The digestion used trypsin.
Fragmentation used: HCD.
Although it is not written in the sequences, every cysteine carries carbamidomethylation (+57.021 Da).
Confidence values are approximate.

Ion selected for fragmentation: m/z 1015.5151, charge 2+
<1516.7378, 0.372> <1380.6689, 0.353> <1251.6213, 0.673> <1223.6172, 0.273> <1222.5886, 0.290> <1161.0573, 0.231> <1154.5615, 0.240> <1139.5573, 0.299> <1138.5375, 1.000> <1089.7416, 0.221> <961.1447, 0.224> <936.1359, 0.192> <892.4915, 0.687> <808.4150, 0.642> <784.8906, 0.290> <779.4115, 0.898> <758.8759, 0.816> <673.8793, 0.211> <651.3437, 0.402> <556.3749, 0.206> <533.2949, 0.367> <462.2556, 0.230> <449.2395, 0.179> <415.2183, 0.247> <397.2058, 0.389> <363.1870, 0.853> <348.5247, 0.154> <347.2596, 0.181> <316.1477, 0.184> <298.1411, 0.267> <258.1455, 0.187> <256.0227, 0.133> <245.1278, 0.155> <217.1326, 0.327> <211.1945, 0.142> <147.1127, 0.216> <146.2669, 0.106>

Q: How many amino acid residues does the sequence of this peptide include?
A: Its length is 19 residues.

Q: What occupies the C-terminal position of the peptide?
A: K, that is, lysine.

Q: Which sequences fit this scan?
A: DLSVVHQLGSADFQAVSEK
Reliability: 99%
Lower-ranked matches: none

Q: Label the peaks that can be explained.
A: 1138.5375 (y11+) | 779.4115 (b7+) | 363.1870 (y3+) | 758.8759 (y14++) | 892.4915 (b8+) | 1251.6213 (y12+) | 808.4150 (y7+) | 651.3437 (b6+) | 397.2058 (b4-H2O+) | 1516.7378 (y14+) | 533.2949 (y5+) | 1222.5886 (b12+) | 784.8906 (b15++) | 298.1411 (b3-H2O+) | 415.2183 (b4+) | 462.2556 (y4+) | 147.1127 (y1+) | 258.1455 (y2-H2O+) | 316.1477 (b3+)

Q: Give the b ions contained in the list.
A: b3, b4, b6, b7, b8, b12 and b15.

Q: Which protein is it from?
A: UDP-N-acetylglucosamine--N-acetylmuramyl-(pentapeptide) pyrophosphoryl-undecaprenol N-acetylglucosamine transferase (murG, Q6MIG1, Bdellovibrio bacteriovorus), residues 216 to 234.

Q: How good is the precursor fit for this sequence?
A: The calculated value is m/z 1015.5131, and the resulting error is +2.0 ppm.